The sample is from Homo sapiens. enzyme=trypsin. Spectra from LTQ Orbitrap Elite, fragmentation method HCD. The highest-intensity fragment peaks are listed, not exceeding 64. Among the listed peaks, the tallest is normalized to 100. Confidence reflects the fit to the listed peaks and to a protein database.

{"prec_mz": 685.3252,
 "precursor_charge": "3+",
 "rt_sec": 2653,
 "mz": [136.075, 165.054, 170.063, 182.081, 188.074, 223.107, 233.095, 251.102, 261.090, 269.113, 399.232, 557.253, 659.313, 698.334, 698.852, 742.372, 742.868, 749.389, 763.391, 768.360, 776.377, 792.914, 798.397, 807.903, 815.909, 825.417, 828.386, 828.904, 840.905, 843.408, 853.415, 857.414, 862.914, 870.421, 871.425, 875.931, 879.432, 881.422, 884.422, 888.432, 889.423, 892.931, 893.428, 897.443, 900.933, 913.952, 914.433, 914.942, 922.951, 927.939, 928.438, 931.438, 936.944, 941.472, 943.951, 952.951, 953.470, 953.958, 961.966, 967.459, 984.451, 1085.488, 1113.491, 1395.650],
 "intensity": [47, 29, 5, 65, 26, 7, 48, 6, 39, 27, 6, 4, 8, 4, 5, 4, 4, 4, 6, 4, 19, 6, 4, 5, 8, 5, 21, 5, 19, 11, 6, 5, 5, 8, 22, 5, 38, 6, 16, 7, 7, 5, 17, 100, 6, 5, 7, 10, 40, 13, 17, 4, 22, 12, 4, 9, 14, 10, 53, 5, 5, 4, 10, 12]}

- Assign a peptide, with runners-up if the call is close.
  MELERPGGNEITRGGSTSY
Confidence: 99%
Competing matches: none

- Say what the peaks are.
  y1+ (182.081) | y2+ (269.113) | y8+ (828.386) | y9+ (941.472) | y14+ (1395.650) | y14++ (698.334) | y15++ (776.377) | y16++ (840.905) | y17++ (897.443) | y18++ (961.966) | b2+ (261.090) | b5+ (659.313) | b8+ (870.421) | b9+ (984.451) | b10+ (1113.491) | b10++ (557.253) | b13++ (742.372) | b17++ (893.428) | b18++ (936.944) | y2-H2O+ (251.102) | y17-H2O++ (888.432) | y18-H2O++ (952.951) | b17-H2O++ (884.422) | b18-H2O++ (927.939) | b18-NH3++ (928.438) | a2+ (233.095) | int. LER (399.232) | imm(Y) (136.075) | b13++ isotope (742.868)

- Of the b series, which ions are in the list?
  b2, b5, b8, b9, b10, b13, b17 and b18.

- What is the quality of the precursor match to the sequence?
  The computed m/z is 685.3251; the error is therefore +0.1 ppm.

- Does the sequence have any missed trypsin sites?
  1, namely after R13.

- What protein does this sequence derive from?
  Fibrinogen alpha chain (FGA, P02671), residues 259 to 277.